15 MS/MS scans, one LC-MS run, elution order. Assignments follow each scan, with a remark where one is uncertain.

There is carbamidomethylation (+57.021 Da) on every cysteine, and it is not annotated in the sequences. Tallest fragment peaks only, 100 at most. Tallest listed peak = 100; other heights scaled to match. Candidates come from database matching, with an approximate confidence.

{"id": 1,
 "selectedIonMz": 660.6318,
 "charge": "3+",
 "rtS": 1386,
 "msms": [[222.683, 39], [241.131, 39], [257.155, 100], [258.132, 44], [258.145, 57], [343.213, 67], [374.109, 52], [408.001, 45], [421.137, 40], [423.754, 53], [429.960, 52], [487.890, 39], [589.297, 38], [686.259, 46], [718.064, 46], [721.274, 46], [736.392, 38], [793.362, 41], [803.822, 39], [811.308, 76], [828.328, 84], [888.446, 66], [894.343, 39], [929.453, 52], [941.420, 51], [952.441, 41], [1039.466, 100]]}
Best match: QHAM[Oxidation]DSAALSSTM[Oxidation]NEVQK
Match confidence: 90%
Also possible: none found
Formula: C78H130N24O32S2
Precursor error: +0.6 ppm
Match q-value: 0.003
Ion assignments: 1039.466: y9+, 828.328: b8+, 811.308: b8-NH3+, 888.446: y8-CH4SO+, 258.145: y2-NH3+, 941.420: b9+, 686.259: b6+, 952.441: y8+, 421.137: int(AM[Oxidation]DS), 803.822: b15++

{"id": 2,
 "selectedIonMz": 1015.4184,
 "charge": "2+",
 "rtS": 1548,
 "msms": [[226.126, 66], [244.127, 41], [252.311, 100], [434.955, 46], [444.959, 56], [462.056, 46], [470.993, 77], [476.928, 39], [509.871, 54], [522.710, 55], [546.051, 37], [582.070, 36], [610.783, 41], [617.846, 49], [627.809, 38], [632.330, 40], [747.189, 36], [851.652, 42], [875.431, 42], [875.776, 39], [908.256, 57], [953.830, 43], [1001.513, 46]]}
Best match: KDNDEEM[Oxidation]YGNADEQLDK
Match confidence: 60%
Also possible: none found
Ion assignments: 244.127: b2+, 632.330: y5+

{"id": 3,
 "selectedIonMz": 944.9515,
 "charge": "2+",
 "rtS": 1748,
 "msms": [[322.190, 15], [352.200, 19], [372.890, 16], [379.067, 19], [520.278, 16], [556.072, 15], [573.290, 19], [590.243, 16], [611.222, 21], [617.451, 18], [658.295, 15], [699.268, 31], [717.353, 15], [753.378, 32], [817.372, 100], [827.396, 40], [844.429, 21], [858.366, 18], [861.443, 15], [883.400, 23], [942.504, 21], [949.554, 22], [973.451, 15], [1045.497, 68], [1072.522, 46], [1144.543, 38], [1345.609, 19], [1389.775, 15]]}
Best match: TLQSNSNVVEPM[Oxidation]NHFR
Match confidence: 90%
Also possible: none found
Formula: C79H125N25O27S
Precursor error: -0.7 ppm
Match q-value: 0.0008
Ion assignments: 817.372: y6+, 1045.497: y8+, 1072.522: b10+, 827.396: b8-NH3+, 1144.543: y9+, 753.378: y6-CH4SO+, 844.429: b8+, 1345.609: y11+, 573.290: y4+, 322.190: y2+

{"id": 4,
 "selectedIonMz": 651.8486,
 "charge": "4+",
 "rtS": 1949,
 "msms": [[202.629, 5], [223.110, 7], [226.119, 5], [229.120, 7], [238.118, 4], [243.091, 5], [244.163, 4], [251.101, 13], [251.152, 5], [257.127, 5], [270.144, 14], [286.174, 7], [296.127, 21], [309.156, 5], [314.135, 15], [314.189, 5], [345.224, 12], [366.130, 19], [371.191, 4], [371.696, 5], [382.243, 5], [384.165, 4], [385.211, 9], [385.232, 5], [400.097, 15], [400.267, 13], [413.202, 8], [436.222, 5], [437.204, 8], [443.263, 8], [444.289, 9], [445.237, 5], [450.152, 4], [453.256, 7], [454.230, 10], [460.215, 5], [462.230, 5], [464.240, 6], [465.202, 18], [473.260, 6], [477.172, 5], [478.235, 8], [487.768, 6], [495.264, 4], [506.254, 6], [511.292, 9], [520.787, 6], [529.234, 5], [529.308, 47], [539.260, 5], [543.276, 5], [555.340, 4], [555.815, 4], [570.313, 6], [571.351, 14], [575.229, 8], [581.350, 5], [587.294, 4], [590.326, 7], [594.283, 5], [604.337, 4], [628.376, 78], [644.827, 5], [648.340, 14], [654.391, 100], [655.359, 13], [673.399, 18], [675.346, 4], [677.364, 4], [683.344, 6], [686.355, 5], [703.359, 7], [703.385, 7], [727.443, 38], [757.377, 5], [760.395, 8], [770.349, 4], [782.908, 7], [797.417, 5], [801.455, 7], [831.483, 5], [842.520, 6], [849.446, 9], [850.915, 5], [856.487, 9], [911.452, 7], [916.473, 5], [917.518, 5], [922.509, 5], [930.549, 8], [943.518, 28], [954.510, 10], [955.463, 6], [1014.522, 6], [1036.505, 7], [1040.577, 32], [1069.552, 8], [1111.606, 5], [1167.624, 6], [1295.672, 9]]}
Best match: YSDVKPAGHLVQPTAPSEVVERPK
Match confidence: 99%
Also possible: none found
Formula: C116H186N32O36
Precursor error: -2.1 ppm
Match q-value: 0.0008
Ion assignments: 628.376: y5+, 529.308: y4+, 727.443: y6+, 1040.577: y9+, 943.518: y8+, 366.130: b3+, 465.202: b4+, 314.135: int(PSE), 648.340: b12++, 270.144: int(PTA), 655.359: y12++, 251.101: b2+, 400.267: y3+, 454.230: int(PTAPS), 1295.672: b12+, 856.487: y7+, 511.292: y4-H2O+, 413.202: int(PSEV), 478.235: b9++, 437.204: a4+, 223.110: a2+, 782.908: b15++, 955.463: b9+, 1167.624: b11+, 520.787: y9++, 922.509: y17++, 226.119: int(PAG), 1111.606: y10+, 244.163: y2+

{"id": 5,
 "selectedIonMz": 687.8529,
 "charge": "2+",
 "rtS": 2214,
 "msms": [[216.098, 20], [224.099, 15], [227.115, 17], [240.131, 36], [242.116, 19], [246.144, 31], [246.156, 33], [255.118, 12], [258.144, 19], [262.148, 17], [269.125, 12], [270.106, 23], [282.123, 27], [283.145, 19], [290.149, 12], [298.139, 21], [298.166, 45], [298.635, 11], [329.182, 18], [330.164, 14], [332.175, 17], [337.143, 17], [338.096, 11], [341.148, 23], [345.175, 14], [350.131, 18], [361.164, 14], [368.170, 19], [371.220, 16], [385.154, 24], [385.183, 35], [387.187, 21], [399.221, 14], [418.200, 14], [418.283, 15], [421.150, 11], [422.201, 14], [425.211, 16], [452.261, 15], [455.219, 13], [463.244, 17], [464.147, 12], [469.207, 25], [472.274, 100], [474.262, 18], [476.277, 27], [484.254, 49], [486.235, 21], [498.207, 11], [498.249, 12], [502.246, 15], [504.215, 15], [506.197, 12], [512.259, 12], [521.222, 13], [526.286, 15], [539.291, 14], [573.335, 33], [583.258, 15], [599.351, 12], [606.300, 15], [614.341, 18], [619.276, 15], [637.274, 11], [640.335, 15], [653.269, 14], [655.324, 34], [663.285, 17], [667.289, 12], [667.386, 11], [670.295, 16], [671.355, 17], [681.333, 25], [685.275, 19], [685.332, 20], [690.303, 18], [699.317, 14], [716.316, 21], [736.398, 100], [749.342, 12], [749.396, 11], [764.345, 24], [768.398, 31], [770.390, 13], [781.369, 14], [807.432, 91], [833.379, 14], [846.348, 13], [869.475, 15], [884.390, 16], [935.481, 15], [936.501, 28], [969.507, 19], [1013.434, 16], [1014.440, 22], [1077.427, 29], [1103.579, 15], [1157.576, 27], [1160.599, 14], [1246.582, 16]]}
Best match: VDGPAQAYVVEAR
Match confidence: 99%
Also possible: none found
Formula: C60H95N17O20
Precursor error: -1.9 ppm
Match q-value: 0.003
Ion assignments: 736.398: y6+, 807.432: y7+, 573.335: y5+, 246.156: y2+, 474.262: y4+, 1103.579: y10+, 935.481: y8+, 1160.599: y11+, 422.201: b5-H2O+

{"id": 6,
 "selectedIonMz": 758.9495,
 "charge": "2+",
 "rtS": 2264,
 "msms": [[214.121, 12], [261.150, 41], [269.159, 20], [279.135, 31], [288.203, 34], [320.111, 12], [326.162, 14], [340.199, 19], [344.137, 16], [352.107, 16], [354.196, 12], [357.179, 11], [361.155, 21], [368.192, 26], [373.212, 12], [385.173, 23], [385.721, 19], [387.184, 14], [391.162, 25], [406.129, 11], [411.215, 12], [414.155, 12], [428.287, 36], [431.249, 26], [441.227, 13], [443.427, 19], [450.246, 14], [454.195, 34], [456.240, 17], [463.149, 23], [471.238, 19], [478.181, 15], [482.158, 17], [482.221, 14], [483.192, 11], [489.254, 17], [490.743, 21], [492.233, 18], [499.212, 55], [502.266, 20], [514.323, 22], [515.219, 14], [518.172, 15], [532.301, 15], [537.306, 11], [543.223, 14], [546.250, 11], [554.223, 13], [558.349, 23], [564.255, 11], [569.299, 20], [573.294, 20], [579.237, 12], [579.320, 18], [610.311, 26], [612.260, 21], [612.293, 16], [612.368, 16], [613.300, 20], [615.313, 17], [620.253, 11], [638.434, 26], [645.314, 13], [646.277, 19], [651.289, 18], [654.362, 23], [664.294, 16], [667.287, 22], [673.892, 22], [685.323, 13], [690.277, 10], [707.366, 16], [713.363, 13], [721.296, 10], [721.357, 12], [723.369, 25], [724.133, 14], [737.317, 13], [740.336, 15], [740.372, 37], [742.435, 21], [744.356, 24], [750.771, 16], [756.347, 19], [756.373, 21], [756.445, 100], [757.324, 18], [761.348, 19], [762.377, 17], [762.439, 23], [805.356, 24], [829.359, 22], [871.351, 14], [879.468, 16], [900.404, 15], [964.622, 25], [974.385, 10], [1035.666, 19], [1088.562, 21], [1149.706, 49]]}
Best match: GPNVNAAVRPLPALK
Match confidence: 90%
Also possible: none found
Formula: C68H117N21O18
Precursor error: -2.7 ppm
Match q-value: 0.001
Ion assignments: 1149.706: y11+, 428.287: y4+, 368.192: b4+, 638.434: y6+, 723.369: b8+, 964.622: y9+, 1035.666: y10+, 340.199: a4+, 879.468: b9+

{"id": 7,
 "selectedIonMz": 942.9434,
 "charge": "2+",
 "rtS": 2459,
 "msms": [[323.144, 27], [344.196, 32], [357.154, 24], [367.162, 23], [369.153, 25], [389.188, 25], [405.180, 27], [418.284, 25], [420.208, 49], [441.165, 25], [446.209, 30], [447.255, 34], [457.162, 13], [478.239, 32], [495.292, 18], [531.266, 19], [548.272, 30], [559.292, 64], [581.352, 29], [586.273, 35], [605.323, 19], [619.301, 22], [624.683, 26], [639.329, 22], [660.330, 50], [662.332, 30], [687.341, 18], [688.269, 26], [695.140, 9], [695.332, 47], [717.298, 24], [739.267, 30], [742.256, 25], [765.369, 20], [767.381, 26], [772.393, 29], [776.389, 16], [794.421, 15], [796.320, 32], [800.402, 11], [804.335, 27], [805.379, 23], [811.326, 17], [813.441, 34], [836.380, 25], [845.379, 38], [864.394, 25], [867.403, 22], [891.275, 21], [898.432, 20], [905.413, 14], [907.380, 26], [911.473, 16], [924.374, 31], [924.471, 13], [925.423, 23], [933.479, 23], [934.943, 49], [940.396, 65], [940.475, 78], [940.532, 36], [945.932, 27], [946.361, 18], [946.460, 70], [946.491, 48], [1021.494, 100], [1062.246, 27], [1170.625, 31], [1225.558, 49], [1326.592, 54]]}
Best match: M[Oxidation]LQGLTGM[Oxidation]PSAAFQGESK
Match confidence: 90%
Also possible: none found
Formula: C79H129N21O28S2
Precursor error: -1.8 ppm
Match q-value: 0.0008
Ion assignments: 1021.494: y10+, 559.292: b5+, 1326.592: y13+, 660.330: b6+, 420.208: y4+, 1225.558: y12+, 695.332: y6+, 548.272: y5+, 446.209: b4+, 864.394: b8+, 389.188: b3+, 495.292: b5-CH4SO+, 800.402: b8-CH4SO+

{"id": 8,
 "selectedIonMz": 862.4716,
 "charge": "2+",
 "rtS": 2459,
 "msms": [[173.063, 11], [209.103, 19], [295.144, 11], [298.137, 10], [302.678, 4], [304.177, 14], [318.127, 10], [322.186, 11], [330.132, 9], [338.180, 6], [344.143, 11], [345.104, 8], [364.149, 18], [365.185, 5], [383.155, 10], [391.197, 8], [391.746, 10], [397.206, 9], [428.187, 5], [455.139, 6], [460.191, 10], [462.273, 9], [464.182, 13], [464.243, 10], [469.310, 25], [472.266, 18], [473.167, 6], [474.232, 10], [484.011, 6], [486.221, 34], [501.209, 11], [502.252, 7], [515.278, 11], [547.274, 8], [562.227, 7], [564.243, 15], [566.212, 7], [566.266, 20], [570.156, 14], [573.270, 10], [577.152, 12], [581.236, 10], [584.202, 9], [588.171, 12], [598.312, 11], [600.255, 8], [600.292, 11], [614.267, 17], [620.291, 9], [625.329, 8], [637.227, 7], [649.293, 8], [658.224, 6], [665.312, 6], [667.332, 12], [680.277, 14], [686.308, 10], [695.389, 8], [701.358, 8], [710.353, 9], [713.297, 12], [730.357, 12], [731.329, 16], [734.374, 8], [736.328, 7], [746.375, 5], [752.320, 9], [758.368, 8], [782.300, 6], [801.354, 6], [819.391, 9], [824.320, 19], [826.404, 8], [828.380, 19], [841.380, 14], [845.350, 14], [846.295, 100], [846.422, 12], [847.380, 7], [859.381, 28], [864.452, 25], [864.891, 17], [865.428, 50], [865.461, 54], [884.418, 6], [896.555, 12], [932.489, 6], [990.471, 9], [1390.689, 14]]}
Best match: HAIEDVYNISLPKPK
Match confidence: 90%
Also possible: none found
Formula: C79H126N20O23
Precursor error: -1.1 ppm
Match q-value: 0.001
Ion assignments: 469.310: y4+, 828.380: b7+, 209.103: b2+, 304.177: b3-H2O+, 896.555: y8+, 322.186: b3+

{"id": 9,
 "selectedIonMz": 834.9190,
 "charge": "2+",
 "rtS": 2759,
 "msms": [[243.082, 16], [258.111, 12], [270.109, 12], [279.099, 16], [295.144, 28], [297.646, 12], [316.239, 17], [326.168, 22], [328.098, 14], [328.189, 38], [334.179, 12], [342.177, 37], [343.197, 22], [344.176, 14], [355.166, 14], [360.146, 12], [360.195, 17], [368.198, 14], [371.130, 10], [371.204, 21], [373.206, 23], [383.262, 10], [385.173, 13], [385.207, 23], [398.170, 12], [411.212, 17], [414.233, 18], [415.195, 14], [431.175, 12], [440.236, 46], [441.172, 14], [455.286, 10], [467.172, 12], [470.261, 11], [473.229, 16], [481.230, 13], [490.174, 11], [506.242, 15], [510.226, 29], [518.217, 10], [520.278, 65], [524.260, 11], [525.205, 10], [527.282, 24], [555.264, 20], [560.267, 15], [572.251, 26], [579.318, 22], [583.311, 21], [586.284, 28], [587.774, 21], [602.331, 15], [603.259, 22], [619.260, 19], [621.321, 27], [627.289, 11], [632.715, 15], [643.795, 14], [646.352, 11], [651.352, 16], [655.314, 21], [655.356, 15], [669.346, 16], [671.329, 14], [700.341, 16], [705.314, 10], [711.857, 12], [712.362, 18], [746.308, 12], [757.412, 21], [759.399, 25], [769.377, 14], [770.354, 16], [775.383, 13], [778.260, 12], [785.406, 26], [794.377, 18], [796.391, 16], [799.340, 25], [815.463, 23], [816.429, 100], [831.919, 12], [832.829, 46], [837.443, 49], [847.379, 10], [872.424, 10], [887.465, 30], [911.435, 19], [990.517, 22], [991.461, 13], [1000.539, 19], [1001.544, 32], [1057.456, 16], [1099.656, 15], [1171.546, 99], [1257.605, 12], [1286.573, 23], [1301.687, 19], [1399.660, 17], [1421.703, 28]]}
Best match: GLVIDPYNELDHQR
Match confidence: 90%
Also possible: none found
Formula: C73H113N21O24
Precursor error: -2.0 ppm
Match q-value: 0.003
Ion assignments: 1171.546: y9+, 440.236: y3+, 586.284: y9++, 1286.573: y10+, 555.264: y4+, 911.435: y7+, 1399.660: y11+, 1057.456: y8-NH3+, 700.341: y11++, 643.795: y10++, 383.262: b4+

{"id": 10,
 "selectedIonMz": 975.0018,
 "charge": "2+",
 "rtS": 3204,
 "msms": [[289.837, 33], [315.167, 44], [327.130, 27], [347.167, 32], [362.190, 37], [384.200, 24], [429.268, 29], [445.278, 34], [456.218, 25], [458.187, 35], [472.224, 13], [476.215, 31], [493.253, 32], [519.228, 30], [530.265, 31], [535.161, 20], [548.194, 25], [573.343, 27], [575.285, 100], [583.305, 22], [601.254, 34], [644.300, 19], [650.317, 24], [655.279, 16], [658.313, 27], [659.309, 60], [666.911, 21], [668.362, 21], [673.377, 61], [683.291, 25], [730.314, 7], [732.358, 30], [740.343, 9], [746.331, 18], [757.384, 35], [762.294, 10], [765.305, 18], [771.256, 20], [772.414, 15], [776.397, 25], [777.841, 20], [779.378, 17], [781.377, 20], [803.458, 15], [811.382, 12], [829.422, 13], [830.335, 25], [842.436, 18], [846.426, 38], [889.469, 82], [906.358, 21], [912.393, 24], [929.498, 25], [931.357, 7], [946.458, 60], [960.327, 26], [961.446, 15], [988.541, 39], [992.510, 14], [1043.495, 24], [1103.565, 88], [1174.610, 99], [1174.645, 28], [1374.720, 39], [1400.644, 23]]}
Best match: QAFEVSLADVSQTQLQGK
Match confidence: 99%
Also possible: none found
Formula: C84H137N23O30
Precursor error: -0.6 ppm
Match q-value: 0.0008
Ion assignments: 575.285: b5+, 1174.610: y11+, 1103.565: y10+, 889.469: y8+, 315.167: y3-NH3+, 1374.720: y13+, 988.541: y9+, 846.426: b8+, 757.384: b7-H2O+, 445.278: y4+, 347.167: b3+, 476.215: b4+, 573.343: y5+, 1043.495: b10-NH3+, 644.300: b6-H2O+, 961.446: b9+, 829.422: b8-NH3+

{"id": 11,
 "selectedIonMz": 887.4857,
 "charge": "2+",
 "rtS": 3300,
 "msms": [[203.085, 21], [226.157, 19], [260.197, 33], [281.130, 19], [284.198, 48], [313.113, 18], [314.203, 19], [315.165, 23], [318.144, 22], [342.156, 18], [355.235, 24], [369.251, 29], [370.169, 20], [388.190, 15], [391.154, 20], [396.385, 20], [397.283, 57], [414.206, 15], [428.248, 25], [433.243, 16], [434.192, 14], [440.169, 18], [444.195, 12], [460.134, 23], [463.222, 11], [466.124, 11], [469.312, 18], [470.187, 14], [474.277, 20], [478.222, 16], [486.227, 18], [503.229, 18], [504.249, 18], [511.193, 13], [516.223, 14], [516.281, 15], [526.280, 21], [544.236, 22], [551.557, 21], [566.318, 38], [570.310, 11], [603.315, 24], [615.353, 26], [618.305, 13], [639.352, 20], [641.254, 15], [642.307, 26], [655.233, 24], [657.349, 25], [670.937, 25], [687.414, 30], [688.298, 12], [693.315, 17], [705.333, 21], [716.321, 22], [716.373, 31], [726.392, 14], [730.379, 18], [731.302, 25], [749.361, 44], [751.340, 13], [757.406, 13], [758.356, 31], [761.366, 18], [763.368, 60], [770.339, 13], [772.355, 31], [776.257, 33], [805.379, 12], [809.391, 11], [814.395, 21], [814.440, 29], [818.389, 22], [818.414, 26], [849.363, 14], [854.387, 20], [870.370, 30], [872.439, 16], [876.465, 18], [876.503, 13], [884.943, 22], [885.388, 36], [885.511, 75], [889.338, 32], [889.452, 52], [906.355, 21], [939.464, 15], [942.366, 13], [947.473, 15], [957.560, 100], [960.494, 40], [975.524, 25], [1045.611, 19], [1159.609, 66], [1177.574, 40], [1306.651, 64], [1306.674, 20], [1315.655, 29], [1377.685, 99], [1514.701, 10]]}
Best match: ALVLAM[Oxidation]DSPTAESLVLK
Match confidence: 90%
Also possible: none found
Formula: C78H136N18O26S
Precursor error: -1.4 ppm
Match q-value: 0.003
Ion assignments: 957.560: y9+, 1377.685: y13+, 1159.609: y11+, 1306.651: y12+, 397.283: b4+, 284.198: b3+, 260.197: y2+, 615.353: b6+, 730.379: b7+

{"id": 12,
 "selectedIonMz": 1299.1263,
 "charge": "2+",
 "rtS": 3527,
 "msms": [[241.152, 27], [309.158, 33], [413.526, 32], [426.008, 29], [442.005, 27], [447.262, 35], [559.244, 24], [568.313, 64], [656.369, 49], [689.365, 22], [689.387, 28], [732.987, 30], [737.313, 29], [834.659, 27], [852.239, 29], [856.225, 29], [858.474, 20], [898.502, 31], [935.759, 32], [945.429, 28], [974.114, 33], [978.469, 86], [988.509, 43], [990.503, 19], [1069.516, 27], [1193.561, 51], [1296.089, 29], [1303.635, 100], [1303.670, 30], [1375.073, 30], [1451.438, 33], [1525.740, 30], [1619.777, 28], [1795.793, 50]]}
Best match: VAEELIFGESEVTSGASSDLEQATK
Match confidence: 90%
Also possible: none found
Formula: C110H177N27O45
Precursor error: -0.4 ppm
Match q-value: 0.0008
Ion assignments: 1303.635: b12+, 978.469: y9+, 1193.561: y12+, 1795.793: y18+, 988.509: b9+, 447.262: y4+, 1619.777: b16+, 689.387: y6+

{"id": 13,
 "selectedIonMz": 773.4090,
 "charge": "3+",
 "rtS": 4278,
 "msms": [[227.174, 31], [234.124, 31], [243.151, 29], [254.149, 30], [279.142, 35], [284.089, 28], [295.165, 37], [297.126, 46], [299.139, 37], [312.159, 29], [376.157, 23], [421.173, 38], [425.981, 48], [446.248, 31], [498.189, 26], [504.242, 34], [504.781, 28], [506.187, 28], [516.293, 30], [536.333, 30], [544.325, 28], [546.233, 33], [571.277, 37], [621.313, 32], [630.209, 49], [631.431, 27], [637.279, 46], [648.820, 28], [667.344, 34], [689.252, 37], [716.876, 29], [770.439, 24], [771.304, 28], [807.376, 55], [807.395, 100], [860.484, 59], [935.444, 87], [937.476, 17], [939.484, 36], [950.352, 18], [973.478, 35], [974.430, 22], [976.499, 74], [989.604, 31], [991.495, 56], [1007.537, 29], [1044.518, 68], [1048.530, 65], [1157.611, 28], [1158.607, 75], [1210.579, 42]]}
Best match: STGLDKLEEALLLQAVDM[Oxidation]DLK
Match confidence: 90%
Also possible: none found
Formula: C100H172N24O36S
Precursor error: -1.5 ppm
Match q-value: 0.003
Ion assignments: 807.395: y7+, 935.444: y8+, 1044.518: b10+, 1048.530: y9+, 637.279: y5+, 973.478: b9+, 504.242: y4-H2O+, 1157.611: b11+

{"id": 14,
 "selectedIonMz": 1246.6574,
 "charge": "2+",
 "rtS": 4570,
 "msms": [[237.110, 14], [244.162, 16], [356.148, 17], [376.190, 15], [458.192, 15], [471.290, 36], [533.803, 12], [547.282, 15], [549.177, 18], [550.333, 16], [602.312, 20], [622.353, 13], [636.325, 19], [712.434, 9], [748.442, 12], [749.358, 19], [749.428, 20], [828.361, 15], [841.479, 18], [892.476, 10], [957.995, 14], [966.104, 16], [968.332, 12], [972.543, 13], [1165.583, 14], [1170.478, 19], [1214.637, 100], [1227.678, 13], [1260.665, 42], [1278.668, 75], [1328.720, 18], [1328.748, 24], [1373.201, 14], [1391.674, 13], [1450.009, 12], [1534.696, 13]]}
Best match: AFFGLVLGSEGSLPEFEQIQVPK
Match confidence: 90%
Also possible: none found
Formula: C117H178N26O34
Precursor error: +0.1 ppm
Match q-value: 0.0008
Ion assignments: 1214.637: y10+, 1278.668: b13+, 1260.665: b13-H2O+, 471.290: y4+, 841.479: y7+, 244.162: y2+, 1165.583: b12+, 748.442: b7+, 712.434: y6+

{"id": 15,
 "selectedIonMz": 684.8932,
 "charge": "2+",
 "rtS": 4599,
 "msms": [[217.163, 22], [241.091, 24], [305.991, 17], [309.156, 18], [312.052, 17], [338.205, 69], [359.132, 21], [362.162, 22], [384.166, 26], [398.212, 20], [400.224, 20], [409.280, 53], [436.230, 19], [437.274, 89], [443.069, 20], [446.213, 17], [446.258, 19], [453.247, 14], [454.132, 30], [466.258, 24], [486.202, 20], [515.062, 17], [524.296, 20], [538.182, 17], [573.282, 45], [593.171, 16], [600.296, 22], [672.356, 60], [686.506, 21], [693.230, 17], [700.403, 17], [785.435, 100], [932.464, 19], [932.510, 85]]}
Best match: [Gln->pyro-Glu]-QLIVFLVHNFR
Match confidence: 99%
Also possible: none found
Formula: C67H101N17O14
Precursor error: +0.3 ppm
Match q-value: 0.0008
Ion assignments: 785.435: y6+, 437.274: b4+, 932.510: y7+, 338.205: b3+, 672.356: y5+, 409.280: a4+, 573.282: y4+, 524.296: b9++, 436.230: y3+

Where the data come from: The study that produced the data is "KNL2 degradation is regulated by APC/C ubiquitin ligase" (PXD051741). The sample comes from Arabidopsis thaliana. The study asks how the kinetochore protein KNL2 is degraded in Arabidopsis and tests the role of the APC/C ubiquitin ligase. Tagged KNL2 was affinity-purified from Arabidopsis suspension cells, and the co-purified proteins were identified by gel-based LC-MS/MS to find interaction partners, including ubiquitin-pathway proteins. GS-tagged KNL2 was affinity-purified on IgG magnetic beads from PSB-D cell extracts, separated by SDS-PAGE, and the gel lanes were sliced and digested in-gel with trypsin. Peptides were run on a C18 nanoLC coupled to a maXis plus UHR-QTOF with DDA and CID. Digest: trypsin. Note that the instrument was maXis.